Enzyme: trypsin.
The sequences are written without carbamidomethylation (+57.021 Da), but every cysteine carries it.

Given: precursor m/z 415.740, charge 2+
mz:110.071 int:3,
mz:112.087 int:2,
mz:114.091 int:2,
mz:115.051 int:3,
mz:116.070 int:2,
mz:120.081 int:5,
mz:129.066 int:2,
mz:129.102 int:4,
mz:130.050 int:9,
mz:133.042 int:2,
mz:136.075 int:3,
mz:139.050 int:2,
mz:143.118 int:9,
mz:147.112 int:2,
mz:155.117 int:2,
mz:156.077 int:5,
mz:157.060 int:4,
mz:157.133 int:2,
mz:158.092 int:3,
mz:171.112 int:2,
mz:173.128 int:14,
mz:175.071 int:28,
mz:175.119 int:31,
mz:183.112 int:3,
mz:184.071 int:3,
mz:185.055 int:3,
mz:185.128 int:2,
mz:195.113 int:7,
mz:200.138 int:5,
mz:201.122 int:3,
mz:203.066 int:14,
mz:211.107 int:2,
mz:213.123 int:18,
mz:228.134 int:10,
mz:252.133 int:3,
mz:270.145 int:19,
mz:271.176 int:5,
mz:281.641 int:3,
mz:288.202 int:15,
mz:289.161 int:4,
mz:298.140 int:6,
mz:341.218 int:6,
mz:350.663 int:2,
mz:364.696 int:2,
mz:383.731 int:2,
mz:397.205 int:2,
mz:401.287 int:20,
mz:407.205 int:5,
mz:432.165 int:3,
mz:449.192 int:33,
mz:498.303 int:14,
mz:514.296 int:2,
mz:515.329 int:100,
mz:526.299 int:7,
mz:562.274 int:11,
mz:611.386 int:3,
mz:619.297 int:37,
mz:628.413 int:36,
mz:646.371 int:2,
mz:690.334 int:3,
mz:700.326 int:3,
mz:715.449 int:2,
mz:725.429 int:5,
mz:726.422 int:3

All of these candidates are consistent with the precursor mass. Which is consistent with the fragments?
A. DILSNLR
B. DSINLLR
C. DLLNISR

B, peptide DSINLLR. Matched ions (b and y): 3 for A, 7 for B and 2 for C.

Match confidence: 0.99
Peaks accounted for:
  515.329 y4+
  628.413 y5+
  175.119 y1+
  175.071 a2+
  401.287 y3+
  288.202 y2+
  498.303 y4-NH3+
  203.066 b2+
  173.128 internal SI-CO
  228.134 internal IN
  298.140 b3-H2O+
  341.218 internal INL
  271.176 y2-NH3+
  200.138 internal IN-CO
  185.055 b2-H2O+
  158.092 y1-NH3+
  183.112 internal SI-H2O
  201.122 internal SI
  611.386 y5-NH3+
  715.449 y6+
  112.087 immonium R-NH3